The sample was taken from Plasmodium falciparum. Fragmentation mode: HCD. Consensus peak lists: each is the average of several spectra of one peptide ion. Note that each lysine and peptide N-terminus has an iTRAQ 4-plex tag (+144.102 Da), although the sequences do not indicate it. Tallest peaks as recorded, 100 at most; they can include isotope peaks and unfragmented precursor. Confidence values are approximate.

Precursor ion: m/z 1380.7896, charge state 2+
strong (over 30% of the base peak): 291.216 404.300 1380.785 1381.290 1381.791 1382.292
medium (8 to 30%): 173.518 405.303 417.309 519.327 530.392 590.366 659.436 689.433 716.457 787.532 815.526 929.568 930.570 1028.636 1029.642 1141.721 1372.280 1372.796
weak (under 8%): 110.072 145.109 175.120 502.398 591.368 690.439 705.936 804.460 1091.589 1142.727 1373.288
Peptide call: KIEGVNVLTSVIESAQDVADLK
Match confidence: secure
PTMs: only the fixed ones | Elemental formula: C113[13C]9H210N29[15N]3O39 | Calculated monoisotopic mass: 2759.5646 Da | Matched intensity: 95% | Bond coverage: 14 of 21 | Protein match: Cofilin/actin-depolymerizing factor homolog 1 (PFE0165w, Q8I467) | Order taken from the database: T9-Q16
Assigned peaks:
* 145.109 = intact tag
* 291.216 = y1
* 404.300 = y2
* 405.303 = y2 isotope
* 417.309 = b1
* 502.398 = a2
* 519.327 = y3
* 530.392 = b2
* 590.366 = y4
* 591.368 = y4 isotope
* 659.436 = b3
* 689.433 = y5
* 690.439 = y5 isotope
* 705.936 = b11-H2O++
* 716.457 = b4
* 787.532 = a5
* 804.460 = y6
* 815.526 = b5
* 929.568 = b6
* 930.570 = b6 isotope
* 1028.636 = b7
* 1029.642 = b7 isotope
* 1141.721 = b8
* 1142.727 = b8 isotope
* 1372.280 = parent-NH3++
* 1372.796 = parent-NH3++ isotope
* 1373.288 = parent-NH3++ 2nd isotope
* 1380.785 = parent++
* 1381.290 = parent++ isotope
* 1381.791 = parent++ 2nd isotope
* 1382.292 = parent++ 3rd isotope